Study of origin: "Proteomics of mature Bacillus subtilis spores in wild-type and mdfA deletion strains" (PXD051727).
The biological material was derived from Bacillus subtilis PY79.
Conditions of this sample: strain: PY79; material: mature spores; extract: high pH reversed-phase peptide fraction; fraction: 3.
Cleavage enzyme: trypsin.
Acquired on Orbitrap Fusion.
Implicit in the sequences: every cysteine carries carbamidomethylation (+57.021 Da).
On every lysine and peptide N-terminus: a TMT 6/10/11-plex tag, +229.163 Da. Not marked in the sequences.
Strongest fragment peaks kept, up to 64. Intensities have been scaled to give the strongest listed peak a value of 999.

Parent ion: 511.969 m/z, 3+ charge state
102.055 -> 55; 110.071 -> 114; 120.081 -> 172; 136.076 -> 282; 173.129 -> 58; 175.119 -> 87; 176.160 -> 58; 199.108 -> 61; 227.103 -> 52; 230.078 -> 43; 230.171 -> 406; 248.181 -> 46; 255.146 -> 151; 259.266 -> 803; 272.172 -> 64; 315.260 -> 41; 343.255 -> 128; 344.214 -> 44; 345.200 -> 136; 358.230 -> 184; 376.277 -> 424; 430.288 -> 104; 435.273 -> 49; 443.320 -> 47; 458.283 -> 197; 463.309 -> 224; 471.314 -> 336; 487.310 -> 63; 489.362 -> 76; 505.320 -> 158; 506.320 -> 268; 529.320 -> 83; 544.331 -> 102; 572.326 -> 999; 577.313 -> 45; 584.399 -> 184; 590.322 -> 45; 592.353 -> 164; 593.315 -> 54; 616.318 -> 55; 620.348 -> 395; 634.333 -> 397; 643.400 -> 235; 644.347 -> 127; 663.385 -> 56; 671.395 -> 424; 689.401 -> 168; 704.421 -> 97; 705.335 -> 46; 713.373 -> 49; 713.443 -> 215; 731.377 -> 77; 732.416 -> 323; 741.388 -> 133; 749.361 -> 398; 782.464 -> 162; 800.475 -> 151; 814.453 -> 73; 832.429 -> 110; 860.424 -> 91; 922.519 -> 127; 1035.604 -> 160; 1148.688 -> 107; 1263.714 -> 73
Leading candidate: LYPELPESK
Confidence in the match: very strong
Also possible: nothing close
PTMs: only the fixed ones
Molecular formula: C66[13C]8H118N12[15N]2O20
Calculated monoisotopic mass: 1532.8856 Da
Explained intensity: 28%
Cleavages seen: 7 of 8
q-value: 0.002
Protein: Coproheme decarboxylase (chdC, P39645)
Residues: 137-145
Peak identities:
102.055 -> 55 <E immonium>; 110.071 -> 114 <n/a>; 120.081 -> 172 <n/a>; 136.076 -> 282 <Y immonium>; 173.129 -> 58 <n/a>; 175.119 -> 87 <n/a>; 176.160 -> 58 <n/a>; 199.108 -> 61 <n/a>; 227.103 -> 52 <n/a>; 230.078 -> 43 <n/a>; 230.171 -> 406 <cleaved tag>; 248.181 -> 46 <n/a>; 255.146 -> 151 <n/a>; 259.266 -> 803 <n/a>; 272.172 -> 64 <n/a>; 315.260 -> 41 <a1>; 343.255 -> 128 <b1>; 344.214 -> 44 <n/a>; 345.200 -> 136 <n/a>; 358.230 -> 184 <n/a>; 376.277 -> 424 <y1>; 430.288 -> 104 <n/a>; 435.273 -> 49 <n/a>; 443.320 -> 47 <n/a>; 458.283 -> 197 <n/a>; 463.309 -> 224 <y2>; 471.314 -> 336 <n/a>; 487.310 -> 63 <n/a>; 489.362 -> 76 <n/a>; 505.320 -> 158 <n/a>; 506.320 -> 268 <b2>; 529.320 -> 83 <n/a>; 544.331 -> 102 <n/a>; 572.326 -> 999 <n/a>; 577.313 -> 45 <n/a>; 584.399 -> 184 <n/a>; 590.322 -> 45 <n/a>; 592.353 -> 164 <y3>; 593.315 -> 54 <n/a>; 616.318 -> 55 <n/a>; 620.348 -> 395 <n/a>; 634.333 -> 397 <n/a>; 643.400 -> 235 <n/a>; 644.347 -> 127 <n/a>; 663.385 -> 56 <n/a>; 671.395 -> 424 <y4-18>; 689.401 -> 168 <y4>; 704.421 -> 97 <a4>; 705.335 -> 46 <n/a>; 713.373 -> 49 <n/a>; 713.443 -> 215 <n/a>; 731.377 -> 77 <n/a>; 732.416 -> 323 <b4>; 741.388 -> 133 <n/a>; 749.361 -> 398 <n/a>; 782.464 -> 162 <n/a>; 800.475 -> 151 <n/a>; 814.453 -> 73 <n/a>; 832.429 -> 110 <n/a>; 860.424 -> 91 <n/a>; 922.519 -> 127 <n/a>; 1035.604 -> 160 <n/a>; 1148.688 -> 107 <n/a>; 1263.714 -> 73 <n/a>
Apparently also in the isolation window: QILESIDEK (3+), giving 471.314 b2 | 505.320 y2 | 584.399 b3 | 620.348 y3 | 713.443 b4 | 800.475 b5